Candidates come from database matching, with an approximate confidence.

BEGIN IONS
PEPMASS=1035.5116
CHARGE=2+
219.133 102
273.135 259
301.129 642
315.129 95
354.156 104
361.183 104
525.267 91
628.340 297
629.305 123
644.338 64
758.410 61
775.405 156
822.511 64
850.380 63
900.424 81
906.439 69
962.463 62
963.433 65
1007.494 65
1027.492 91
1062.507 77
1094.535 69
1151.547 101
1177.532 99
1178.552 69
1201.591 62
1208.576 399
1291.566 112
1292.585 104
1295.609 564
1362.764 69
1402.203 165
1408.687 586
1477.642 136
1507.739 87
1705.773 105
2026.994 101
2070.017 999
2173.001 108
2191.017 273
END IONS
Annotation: precursor (2070.017); y14 (1408.687); b13 (1295.609); y12 (1208.576); y6 (628.340); y7 (775.405); y3 (361.183); y11 (1151.547); y15 (1507.739); y10 (1094.535); y8 (906.439); y9 (1007.494); b6-H2O (644.338); b7-NH3 (758.410)
Likeliest peptide: LYANTVLSGGSTMFPGIADR [good]
Mods: none | Precursor mass error: -8.0 ppm | Share of listed intensity explained: 52% | Bond coverage: 10 of 19 | From protein: Actin (NEMVEDRAFT_v1g169611, A7SEB1) | Precursor neutral mass: 2069.009 Da | Specificity: one end was not made by the enzyme | Order taken from the database: L1-T5, L7-S8, P15-I17, A18-R20

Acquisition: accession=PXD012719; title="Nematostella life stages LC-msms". Species of origin: Nematostella vectensis. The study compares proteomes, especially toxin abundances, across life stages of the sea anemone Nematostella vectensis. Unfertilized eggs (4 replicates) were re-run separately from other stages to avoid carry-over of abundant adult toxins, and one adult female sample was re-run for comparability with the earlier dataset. Cleaved with trypsin. The instrument in this experiment was Q Exactive. Multiply charged fragments may be listed at their singly charged m/z, since the data were charge-deconvoluted.